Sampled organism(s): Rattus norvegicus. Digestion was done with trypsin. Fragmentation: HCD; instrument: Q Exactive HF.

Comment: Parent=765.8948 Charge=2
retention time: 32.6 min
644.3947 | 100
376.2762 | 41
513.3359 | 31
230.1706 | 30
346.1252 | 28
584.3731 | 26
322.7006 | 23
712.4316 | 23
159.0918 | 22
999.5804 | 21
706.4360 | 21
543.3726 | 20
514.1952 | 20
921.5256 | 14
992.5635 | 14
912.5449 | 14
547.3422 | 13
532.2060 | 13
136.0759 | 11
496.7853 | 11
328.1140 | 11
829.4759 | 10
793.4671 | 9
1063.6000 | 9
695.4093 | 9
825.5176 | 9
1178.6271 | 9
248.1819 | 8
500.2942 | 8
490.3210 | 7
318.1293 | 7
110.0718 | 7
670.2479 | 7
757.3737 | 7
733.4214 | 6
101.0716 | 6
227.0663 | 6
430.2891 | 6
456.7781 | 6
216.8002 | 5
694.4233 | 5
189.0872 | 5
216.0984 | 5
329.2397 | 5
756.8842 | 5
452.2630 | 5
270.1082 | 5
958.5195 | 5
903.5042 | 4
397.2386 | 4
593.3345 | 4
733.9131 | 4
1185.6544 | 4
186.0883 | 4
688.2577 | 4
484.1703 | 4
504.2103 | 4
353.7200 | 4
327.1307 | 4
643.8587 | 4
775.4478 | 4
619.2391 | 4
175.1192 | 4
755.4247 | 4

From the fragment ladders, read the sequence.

Neutral mass 1529.775 Da (precursor m/z 765.8948, 2+).

Start at 19.018 (water plus a proton) and follow the y series from the C-terminus:
y1 376.2762: +357.2584 = K(+229.16)
y2 513.3359: +137.0597 = H
y3 584.3731: +71.0372 = A
y4 712.4316: +128.0585 = Q
y5 825.5176: +113.0860 = L/I
y6 912.5449: +87.0273 = S
y7 999.5804: +87.0355 = S
y8 1185.6544: +186.0740 = W
Going from the last y ion to the whole peptide (MH+): 345.13 = residues left unassigned

We read the b series from the N-terminus, starting from a proton (1.007):
b(n) 346.1252: +345.1179 = residues left unassigned
b(n) 532.2060: +186.0808 = W
b(n) 619.2391: +87.0331 = S

The steps fix [gap 345.1179]WSSLQAHK(tmt), where a mass stands for residues that they leave open. Mass does not tell L from I, so L stands for either.

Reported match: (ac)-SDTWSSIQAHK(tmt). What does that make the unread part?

345.1179 = (ac)-SDT (calculated 345.117)
The whole peptide comes to 1529.768 Da, against 1529.775 measured.

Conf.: 99%
Peak assignments:
| m/z | ion |
|---|---|
| 101.0716 | Q immonium |
| 110.0718 | H immonium |
| 159.0918 | W immonium |
| 227.0663 | b2-H2O |
| 230.1706 | intact tag |
| 318.1293 | a3 |
| 328.1140 | b3-H2O |
| 346.1252 | b3 |
| 376.2762 | y1 |
| 456.7781 | y6²⁺ |
| 500.2942 | y7²⁺ |
| 504.2103 | a4 |
| 513.3359 | y2 |
| 514.1952 | b4-H2O |
| 532.2060 | b4 |
| 584.3731 | y3 |
| 593.3345 | y8²⁺ |
| 619.2391 | b5 |
| 643.8587 | y9²⁺ |
| 688.2577 | b6-H2O |
| 694.4233 | y4-H2O |
| 695.4093 | y4-NH3 |
| 712.4316 | y4 |
| 756.8842 | parent-H2O²⁺ |
| 757.3737 | parent-NH3²⁺ |
| 825.5176 | y5 |
| 912.5449 | y6 |
| 999.5804 | y7 |
| 1185.6544 | y8 |